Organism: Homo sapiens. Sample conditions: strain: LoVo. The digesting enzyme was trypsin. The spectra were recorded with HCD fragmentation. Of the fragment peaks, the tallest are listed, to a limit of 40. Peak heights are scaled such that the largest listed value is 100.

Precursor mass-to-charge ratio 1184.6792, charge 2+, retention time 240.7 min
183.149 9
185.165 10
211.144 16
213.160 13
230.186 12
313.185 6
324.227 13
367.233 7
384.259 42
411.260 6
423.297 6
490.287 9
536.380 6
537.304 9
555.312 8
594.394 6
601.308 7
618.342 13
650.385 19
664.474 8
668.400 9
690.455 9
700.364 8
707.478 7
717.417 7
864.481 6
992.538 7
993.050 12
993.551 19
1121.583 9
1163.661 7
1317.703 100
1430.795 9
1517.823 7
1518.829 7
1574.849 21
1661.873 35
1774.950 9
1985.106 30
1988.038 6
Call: [+43.0058]-VLKPLLSGSIPVEQFVQTLEK, good, 95%; else VLK[+43.0058]PLLSGSIPVEQFVQTLEK, speculative, 5%
Precursor mass error: +1.1 ppm; From protein: Integrator complex subunit 9 (INTS9, Q9NV88); Location: 580-600; Precursor neutral mass: 2367.344 Da
Fragment matches, taking the likeliest candidate: internal PL-28 183.15, internal PL 211.14, internal PLL 324.23, b3-17 367.23, b3 384.26, internal PLLS 411.26, y4 490.29, internal PLLSGS 555.31, b5 594.39, y5-17 601.31, y5 618.34, b6-17 690.46, internal PVEQFV 700.36, b6 707.48, y6 717.42, y7 864.48, y8 992.54, y18^2 993.05, y18^2 iso1 993.55, y9 1121.58, y11 1317.70, y12 1430.80, y13 1517.82, y13 iso1 1518.83, y14 1574.85, y15 1661.87, y16 1774.95, y18 1985.11